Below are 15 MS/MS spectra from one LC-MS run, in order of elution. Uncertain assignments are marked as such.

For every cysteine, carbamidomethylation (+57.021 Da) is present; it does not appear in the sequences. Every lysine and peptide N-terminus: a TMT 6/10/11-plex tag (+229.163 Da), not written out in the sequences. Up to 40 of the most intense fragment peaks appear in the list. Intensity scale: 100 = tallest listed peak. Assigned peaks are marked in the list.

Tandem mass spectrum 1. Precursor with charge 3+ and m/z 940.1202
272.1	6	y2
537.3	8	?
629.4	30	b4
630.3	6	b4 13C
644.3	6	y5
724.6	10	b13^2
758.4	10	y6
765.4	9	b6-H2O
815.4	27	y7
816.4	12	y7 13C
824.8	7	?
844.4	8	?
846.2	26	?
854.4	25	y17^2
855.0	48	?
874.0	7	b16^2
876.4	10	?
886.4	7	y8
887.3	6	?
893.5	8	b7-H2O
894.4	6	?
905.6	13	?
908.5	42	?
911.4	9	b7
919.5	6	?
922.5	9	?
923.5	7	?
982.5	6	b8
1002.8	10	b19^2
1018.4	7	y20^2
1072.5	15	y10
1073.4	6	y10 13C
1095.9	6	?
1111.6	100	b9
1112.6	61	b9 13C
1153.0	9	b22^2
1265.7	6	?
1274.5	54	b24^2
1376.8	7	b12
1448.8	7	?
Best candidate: AQEAPGQAEPPAAAEVQ(deam)GAGNENEPR
How sure: favoured
Other candidates: AQEAPGQAEPPAAAEVQGAGN(deam)ENEPR (outside chance)
Neutral mass: 2817.339 Da

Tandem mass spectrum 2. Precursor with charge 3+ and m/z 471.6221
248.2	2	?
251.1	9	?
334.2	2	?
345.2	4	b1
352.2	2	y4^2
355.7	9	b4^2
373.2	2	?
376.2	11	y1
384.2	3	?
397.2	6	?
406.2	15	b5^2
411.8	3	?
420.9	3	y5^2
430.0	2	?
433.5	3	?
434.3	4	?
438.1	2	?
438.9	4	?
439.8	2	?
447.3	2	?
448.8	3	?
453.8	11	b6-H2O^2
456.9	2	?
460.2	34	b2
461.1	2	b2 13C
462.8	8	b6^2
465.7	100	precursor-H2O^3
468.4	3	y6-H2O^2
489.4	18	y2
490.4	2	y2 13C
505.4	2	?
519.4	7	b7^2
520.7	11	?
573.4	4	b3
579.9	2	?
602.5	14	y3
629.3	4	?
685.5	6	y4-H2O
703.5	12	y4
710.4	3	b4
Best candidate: N(deam)DIHTLLK
How sure: secure
Neutral mass: 1411.844 Da

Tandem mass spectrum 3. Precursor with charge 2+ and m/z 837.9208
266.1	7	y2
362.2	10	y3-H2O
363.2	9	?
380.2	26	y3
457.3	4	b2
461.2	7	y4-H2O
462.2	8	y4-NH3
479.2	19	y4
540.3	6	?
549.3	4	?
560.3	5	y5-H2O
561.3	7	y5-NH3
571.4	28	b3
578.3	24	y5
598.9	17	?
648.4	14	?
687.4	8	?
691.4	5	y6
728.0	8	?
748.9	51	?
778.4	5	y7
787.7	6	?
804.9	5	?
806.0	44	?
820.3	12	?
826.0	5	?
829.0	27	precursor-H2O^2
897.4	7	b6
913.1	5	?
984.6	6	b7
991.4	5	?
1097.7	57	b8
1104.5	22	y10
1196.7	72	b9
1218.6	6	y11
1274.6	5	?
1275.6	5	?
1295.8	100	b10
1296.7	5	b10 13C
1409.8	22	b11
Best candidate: NLNPNDSIVVNSC
How sure: secure
Neutral mass: 1673.827 Da

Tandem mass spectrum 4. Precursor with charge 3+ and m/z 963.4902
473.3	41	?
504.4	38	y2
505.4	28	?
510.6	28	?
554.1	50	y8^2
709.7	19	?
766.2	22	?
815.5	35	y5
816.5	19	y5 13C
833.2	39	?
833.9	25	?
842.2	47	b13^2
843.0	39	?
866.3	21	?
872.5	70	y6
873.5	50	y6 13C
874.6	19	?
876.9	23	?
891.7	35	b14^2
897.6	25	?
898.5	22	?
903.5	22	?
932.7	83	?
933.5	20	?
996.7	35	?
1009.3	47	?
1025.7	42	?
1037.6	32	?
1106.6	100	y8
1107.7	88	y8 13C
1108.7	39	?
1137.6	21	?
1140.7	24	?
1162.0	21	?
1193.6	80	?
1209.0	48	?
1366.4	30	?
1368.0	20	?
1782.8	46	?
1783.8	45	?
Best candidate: SHLMSLYSACSSEVPHGPVDQK selected as M+1
How sure: probable
Neutral mass: 2887.449 Da (M+1 peak)

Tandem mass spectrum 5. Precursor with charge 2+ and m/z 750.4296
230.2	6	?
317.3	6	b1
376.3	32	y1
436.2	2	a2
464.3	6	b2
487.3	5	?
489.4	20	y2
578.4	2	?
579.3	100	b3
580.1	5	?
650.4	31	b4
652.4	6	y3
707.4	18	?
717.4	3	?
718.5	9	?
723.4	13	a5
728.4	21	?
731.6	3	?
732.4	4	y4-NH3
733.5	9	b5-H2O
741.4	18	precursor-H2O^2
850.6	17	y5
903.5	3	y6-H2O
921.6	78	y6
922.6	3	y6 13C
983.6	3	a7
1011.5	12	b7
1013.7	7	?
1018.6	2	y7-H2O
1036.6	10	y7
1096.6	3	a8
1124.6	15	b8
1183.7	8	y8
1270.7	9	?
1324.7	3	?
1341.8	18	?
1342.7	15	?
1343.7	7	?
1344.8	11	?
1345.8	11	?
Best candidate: SFDATPYIK
How sure: secure
Neutral mass: 1498.845 Da

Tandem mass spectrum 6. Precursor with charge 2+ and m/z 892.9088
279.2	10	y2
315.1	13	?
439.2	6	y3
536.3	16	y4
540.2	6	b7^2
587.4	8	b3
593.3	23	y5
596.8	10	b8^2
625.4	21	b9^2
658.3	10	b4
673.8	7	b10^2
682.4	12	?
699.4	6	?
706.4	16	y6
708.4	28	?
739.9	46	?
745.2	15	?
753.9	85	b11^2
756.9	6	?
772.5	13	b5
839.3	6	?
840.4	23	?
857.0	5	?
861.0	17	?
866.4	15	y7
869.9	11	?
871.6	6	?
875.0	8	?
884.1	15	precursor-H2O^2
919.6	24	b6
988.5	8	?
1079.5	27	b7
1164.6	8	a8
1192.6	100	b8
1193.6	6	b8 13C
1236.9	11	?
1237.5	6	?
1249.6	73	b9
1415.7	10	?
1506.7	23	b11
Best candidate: GYHANFCLGPCPY
How sure: secure
Neutral mass: 1783.803 Da

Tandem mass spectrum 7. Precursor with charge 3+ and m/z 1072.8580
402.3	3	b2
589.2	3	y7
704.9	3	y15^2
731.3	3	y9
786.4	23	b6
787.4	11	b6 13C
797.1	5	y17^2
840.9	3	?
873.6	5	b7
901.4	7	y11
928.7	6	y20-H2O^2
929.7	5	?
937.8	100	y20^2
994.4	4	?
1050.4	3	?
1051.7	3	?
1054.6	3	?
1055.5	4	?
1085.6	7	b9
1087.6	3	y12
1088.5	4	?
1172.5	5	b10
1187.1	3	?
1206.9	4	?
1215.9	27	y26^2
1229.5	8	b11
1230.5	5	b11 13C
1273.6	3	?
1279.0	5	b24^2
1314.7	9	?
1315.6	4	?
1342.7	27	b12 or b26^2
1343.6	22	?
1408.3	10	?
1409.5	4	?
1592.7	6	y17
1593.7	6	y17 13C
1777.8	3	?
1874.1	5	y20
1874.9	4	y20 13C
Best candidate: GDGVLDSPDSGLPPSPSPSHWGLAAGGGGGER selected as M+1
How sure: probable
Neutral mass: 3215.552 Da (M+1 peak)

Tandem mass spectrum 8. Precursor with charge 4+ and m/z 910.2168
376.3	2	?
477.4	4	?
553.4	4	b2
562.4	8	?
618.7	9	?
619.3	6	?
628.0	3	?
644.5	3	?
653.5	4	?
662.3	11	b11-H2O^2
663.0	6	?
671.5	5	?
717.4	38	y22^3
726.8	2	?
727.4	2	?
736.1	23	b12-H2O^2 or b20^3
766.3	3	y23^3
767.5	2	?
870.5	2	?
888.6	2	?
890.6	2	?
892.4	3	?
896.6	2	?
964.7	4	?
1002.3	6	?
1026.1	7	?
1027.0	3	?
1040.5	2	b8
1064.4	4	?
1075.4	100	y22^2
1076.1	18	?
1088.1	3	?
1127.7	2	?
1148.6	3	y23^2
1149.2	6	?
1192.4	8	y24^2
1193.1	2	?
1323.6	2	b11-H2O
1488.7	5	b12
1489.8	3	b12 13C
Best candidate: YCSGAQGSTLSFPPGVPAPTAVSQRPSPSGPPPR selected as M+1
How sure: probable
Neutral mass: 3636.838 Da (M+1 peak)

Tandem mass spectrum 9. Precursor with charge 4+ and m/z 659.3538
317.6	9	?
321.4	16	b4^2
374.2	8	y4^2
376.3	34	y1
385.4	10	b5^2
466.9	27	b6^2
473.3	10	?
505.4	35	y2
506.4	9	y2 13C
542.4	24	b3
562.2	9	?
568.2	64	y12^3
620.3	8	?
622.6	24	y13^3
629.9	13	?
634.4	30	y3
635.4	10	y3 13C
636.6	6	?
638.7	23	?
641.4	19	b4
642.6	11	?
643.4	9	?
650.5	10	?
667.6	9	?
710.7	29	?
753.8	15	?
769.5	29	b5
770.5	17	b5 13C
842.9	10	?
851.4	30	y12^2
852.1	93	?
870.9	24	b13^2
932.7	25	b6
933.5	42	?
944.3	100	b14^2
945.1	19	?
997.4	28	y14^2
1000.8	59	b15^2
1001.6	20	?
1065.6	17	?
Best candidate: VNVVQYPELSDHEFIEEK selected as M+1
How sure: secure
Neutral mass: 2633.386 Da (M+1 peak)

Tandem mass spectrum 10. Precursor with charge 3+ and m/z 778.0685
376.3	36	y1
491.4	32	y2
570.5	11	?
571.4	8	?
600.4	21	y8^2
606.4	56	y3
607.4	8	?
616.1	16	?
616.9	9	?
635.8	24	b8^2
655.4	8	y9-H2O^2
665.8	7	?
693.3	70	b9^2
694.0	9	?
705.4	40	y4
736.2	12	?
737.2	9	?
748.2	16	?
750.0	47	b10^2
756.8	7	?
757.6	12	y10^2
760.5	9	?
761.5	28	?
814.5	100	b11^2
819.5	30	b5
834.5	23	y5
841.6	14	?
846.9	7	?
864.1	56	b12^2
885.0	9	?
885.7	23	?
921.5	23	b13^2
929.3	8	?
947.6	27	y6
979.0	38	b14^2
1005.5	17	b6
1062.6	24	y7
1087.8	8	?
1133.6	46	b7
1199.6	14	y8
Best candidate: EEFLAWQHDLEVN(deam)DK
How sure: secure
Neutral mass: 2331.184 Da

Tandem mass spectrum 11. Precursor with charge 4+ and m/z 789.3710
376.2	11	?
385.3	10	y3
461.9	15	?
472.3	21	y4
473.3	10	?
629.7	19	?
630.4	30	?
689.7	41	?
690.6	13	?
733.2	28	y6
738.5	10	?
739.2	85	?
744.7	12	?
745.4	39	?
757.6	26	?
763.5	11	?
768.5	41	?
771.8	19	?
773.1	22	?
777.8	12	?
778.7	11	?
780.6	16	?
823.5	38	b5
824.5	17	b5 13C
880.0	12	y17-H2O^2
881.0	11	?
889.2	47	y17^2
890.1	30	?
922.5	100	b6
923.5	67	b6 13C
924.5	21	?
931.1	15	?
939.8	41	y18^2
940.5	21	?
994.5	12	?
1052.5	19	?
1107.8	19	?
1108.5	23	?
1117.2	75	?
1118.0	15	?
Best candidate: YSDVEVPASVTGYSFASDGDSGTCSPLR selected as M+1
How sure: probable
Neutral mass: 3153.455 Da (M+1 peak)

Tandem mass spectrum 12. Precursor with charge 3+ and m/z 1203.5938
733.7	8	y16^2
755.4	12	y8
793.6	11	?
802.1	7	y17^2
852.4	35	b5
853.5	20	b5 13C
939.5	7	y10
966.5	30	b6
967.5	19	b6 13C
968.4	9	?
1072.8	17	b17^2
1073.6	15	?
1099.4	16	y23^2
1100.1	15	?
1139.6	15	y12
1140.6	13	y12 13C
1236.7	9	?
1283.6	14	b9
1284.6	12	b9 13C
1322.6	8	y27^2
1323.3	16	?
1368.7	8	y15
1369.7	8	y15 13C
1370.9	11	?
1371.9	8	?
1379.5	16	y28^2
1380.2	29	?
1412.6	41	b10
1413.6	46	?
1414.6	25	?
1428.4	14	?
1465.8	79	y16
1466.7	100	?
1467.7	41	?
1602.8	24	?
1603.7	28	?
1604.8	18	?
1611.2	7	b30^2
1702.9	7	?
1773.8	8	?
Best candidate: CFSIDNPGYEPEVVAVHPGGDTVAIGGVD(-h2o)GNVR
How sure: outside chance
Neutral mass: 3607.760 Da

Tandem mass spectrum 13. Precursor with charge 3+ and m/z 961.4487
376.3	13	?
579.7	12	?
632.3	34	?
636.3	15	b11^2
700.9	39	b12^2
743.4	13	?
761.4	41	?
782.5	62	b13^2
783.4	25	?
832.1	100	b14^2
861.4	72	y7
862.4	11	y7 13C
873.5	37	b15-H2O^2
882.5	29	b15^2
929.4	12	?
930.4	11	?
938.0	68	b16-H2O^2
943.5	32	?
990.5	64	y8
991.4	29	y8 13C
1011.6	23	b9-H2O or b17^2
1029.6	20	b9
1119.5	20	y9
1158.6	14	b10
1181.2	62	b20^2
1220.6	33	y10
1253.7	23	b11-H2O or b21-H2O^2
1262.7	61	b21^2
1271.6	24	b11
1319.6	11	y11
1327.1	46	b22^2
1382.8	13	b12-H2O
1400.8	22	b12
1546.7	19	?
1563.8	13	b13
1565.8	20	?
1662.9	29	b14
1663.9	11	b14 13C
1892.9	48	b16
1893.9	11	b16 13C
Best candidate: GSDSPAADVEIEYVTEEPEIYEPN
How sure: probable
Neutral mass: 2881.324 Da

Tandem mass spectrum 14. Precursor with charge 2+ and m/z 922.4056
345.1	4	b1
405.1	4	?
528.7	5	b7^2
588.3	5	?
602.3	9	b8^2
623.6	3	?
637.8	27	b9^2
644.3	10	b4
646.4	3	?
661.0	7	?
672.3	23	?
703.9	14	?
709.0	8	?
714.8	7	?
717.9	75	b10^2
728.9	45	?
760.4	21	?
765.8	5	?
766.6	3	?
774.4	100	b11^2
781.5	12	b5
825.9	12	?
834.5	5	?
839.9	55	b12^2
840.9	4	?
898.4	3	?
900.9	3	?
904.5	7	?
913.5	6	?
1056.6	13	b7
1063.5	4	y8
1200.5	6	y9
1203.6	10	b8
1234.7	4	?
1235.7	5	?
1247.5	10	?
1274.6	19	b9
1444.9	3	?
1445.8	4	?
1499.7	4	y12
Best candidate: DEGLHCDFACLMF
How sure: secure
Neutral mass: 1842.797 Da

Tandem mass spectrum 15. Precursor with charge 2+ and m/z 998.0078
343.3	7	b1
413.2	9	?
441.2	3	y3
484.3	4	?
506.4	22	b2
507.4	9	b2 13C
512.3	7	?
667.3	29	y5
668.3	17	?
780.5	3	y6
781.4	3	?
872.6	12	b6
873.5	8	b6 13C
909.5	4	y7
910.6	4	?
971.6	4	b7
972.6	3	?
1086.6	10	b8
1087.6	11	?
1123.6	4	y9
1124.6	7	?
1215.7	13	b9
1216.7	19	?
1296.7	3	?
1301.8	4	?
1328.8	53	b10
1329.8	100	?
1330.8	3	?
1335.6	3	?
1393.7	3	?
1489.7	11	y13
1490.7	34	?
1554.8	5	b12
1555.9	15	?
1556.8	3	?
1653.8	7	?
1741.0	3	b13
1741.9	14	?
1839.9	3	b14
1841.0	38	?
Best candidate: LYPPGDVDEIPEWVH
How sure: secure
Neutral mass: 1994.001 Da

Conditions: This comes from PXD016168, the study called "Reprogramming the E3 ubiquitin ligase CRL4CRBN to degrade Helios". The specimen is from Homo sapiens. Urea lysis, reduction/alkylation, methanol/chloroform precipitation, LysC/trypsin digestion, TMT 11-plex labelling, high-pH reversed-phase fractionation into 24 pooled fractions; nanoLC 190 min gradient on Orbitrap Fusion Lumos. Enzymatic digestion was performed using trypsin. Fragment spectra were generated by CID and measured on Orbitrap Fusion Lumos. The fragment scans are low resolution (about ±0.5 m/z).